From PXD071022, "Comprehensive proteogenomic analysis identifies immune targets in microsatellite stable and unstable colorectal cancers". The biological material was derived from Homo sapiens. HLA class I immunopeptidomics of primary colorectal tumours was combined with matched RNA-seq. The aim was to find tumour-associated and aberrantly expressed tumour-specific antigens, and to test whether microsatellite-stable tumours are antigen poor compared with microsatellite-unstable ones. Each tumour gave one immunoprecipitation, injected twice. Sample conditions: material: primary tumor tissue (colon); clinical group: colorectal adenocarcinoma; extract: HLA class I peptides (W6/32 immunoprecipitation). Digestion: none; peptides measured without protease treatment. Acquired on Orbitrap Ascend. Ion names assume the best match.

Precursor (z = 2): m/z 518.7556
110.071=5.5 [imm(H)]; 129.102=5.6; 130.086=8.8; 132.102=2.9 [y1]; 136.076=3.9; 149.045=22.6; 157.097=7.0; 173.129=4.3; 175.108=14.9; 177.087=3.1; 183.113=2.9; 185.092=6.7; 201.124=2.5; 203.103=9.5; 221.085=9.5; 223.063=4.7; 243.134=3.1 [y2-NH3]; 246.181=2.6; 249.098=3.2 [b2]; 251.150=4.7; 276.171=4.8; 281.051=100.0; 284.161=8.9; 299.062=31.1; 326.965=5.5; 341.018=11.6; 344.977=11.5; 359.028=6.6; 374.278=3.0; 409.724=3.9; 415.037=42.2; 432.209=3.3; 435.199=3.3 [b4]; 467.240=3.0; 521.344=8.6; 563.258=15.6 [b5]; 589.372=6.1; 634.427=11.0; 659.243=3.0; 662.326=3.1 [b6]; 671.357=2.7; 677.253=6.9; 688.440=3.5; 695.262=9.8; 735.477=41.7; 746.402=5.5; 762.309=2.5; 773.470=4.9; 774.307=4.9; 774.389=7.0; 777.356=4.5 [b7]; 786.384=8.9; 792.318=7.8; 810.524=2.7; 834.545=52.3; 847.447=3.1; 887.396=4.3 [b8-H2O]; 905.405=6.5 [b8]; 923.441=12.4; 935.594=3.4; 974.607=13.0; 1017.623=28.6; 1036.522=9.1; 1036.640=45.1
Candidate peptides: {"[Gln->pyro-Glu]-QHSVQVDQL": "good"}
Modified residues: cyclisation to pyroglutamate on the N-terminus; Molecular formula: C44H69N13O16; Precursor error: -1.8 ppm; Cleavages seen: 6 of 8; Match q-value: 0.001; Taxon: Homo sapiens; Measured neutral mass: 1035.497 Da
Likely co-fragmented peptide: TTVTLFKVK, 2+, precursor 518.82. Ions: b2 203.10, y2 246.18, y3 374.28, y4 521.34, y5 634.43, y6 735.48, y7 834.55, y8 935.59